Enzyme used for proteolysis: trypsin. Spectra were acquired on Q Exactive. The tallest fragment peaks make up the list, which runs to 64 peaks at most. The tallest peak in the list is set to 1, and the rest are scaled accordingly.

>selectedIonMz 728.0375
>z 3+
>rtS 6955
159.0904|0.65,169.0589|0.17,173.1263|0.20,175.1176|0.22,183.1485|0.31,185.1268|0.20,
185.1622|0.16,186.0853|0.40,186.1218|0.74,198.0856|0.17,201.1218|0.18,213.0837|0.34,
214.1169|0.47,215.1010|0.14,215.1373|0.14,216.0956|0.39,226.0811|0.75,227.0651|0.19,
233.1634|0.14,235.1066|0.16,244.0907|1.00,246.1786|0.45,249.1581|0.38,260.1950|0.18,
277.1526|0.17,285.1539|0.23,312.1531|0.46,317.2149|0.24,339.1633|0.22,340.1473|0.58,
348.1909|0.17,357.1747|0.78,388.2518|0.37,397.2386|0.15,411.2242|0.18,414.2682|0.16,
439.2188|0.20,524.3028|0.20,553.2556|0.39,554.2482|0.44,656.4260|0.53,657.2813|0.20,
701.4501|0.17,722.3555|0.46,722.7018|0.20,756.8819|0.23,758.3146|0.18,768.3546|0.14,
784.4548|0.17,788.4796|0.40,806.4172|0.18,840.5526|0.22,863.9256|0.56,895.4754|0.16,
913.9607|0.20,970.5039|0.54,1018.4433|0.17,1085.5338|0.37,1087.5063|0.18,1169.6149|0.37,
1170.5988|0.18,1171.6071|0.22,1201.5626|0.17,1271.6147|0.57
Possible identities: {"QDIVDVAASNPDFSTLVAAVK + a sodium ion in place of a proton (+21.982 Da) (site open)": "highly likely, 90%"}
Neutral mass: 2181.091 Da
Annotated peaks:
246.1786	y2
317.2149	y3
388.2518	y4
701.4501	y7
788.4796	y8
1169.6149	y11
756.8819	y15++
806.4172	y16++
863.9256	y17++
244.0907	b2
357.1747	b3
226.0811	b2-H2O
227.0651	b2-NH3
339.1633	b3-H2O
340.1473	b3-NH3
439.2188	b4-NH3
553.2556	b5-H2O
554.2482	b5-NH3
216.0956	a2
722.3555	prec-NH3+++
215.1010	internal-VD
215.1373	internal-TL
235.1066	internal-FS